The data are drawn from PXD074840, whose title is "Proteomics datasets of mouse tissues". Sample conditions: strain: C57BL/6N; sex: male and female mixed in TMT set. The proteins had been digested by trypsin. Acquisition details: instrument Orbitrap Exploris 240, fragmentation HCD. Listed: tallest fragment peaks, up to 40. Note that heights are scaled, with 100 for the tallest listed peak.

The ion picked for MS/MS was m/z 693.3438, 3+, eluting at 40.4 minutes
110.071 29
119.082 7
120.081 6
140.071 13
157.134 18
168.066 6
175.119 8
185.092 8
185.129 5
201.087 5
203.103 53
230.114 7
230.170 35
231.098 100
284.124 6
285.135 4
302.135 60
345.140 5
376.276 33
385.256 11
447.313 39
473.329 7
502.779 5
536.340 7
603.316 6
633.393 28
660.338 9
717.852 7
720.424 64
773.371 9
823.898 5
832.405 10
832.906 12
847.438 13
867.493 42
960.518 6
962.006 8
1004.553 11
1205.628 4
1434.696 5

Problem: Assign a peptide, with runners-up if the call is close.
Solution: TEAITQDNGGSHFSWAK[+229.1629] - 99%

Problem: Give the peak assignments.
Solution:
110.071,H immonium
120.081,F immonium
157.134,internal AI-CO
185.129,internal AI
201.087,internal EA
203.103,a2
230.114,internal TQ
230.170,tag ion
231.098,b2
284.124,b3-H2O
285.135,internal HF
302.135,b3
345.140,internal TQD
376.276,y1
447.313,y2
502.779,y6²⁺
603.316,y9²⁺
633.393,y3
660.338,y10²⁺
717.852,y11²⁺
720.424,y4
773.371,y12-NH3²⁺
823.898,y13-NH3²⁺
832.405,y13²⁺
832.906,y13²⁺ 13C
867.493,y5
1004.553,y6
1205.628,y9
1434.696,y11